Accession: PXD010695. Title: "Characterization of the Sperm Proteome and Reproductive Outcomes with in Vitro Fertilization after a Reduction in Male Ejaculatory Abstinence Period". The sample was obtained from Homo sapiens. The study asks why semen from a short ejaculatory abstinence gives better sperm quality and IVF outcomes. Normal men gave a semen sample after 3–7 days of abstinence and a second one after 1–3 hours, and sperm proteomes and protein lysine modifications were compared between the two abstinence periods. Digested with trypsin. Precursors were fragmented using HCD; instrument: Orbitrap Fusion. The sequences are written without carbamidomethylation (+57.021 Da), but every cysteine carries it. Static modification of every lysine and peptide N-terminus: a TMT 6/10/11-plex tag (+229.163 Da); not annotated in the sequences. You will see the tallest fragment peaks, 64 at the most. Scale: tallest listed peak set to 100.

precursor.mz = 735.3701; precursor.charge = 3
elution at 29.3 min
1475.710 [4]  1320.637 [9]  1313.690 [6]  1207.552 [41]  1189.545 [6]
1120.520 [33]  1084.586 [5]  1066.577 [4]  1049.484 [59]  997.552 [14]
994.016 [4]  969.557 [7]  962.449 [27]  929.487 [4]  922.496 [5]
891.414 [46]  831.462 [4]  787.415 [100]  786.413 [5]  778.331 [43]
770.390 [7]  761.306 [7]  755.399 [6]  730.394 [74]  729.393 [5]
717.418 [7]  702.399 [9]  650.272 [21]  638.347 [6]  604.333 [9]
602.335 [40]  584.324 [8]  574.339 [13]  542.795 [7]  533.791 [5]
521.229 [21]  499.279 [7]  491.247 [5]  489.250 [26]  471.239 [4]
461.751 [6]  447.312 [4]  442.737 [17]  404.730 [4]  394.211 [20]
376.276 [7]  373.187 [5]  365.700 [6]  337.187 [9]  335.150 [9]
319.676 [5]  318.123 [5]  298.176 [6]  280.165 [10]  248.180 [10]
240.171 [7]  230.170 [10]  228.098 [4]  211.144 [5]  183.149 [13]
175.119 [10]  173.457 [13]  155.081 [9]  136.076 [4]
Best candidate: DGSIQGPLSASAIQEWCR
ID confidence: high
Modified residues: only the fixed ones | Formula: C91[13C]4H151N26[15N]O31S | Precursor error: -0.4 ppm | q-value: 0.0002 | Observed mass: 2203.088 Da | Order not shown by the fragments: D1-S3
Explained peaks: {"internal GP": 155.081, "y1": 175.119, "internal PL-CO": 183.149, "internal PL": 211.144, "intact tag": 230.170, "internal PLS-H2O": 280.165, "internal PLS": 298.176, "y2-NH3": 318.123, "y2": 335.150, "b3-H2O": 471.239, "b3": 489.250, "y3": 521.229, "a4": 574.339, "b4-H2O": 584.324, "b4": 602.335, "y4": 650.272, "a5": 702.399, "b5": 730.394, "y5-NH3": 761.306, "b6-NH3": 770.390, "y5": 778.331, "b6": 787.415, "y6": 891.414, "y7": 962.449, "a8": 969.557, "b8": 997.552, "y8": 1049.484, "b9-H2O": 1066.577, "b9": 1084.586, "y9": 1120.520, "y10-H2O": 1189.545, "y10": 1207.552, "b12": 1313.690, "y11": 1320.637}